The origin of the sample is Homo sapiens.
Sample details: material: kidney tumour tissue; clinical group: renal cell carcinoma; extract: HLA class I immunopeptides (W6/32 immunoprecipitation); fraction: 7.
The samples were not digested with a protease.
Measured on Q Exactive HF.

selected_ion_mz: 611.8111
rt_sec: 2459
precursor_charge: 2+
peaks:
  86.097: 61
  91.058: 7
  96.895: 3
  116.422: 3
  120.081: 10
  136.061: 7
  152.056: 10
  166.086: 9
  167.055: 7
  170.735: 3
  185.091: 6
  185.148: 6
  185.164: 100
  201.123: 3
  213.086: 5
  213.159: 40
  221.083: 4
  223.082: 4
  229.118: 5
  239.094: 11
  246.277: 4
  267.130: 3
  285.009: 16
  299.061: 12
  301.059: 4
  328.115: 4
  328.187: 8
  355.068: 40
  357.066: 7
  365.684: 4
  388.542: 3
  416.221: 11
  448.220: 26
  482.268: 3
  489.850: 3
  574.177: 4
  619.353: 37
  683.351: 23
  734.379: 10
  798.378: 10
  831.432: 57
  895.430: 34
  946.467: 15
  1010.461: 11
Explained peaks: {"y1 +F": 166.086, "y2 +T": 267.130, "y5 +LRM[Oxidation]": 683.351, "y6 +D": 798.378, "y7 +P": 895.430, "y7^2": 448.220, "y8 +D": 1010.461, "b2 +VL": 213.159, "b3 +D": 328.187, "y5-CH4SO": 619.353, "y6-CH4SO": 734.379, "y7-CH4SO": 831.432, "y7-CH4SO^2": 416.221, "a2": 185.164, "int. DP-CO": 185.091, "int. LD-CO": 201.123, "int. DP": 213.086, "int. LD": 229.118, "int. DPD": 328.115, "int. PDLR": 482.268, "imm L/I": 86.097, "imm F": 120.081}
Interpretation: VLDPDLRM[Oxidation]TF
Est. probability: 99%
PTMs: oxidation on M8; Formula: C54H87N13O17S; Precursor mass error: +1.1 ppm; Explained intensity: 73%; Backbone bonds with an ion: 6 of 9; Protein match: Protein SDA1 homolog (SDAD1, Q9NVU7); Organism: Homo sapiens; Order not fixed by the main ion series: V1-L2, L6-M8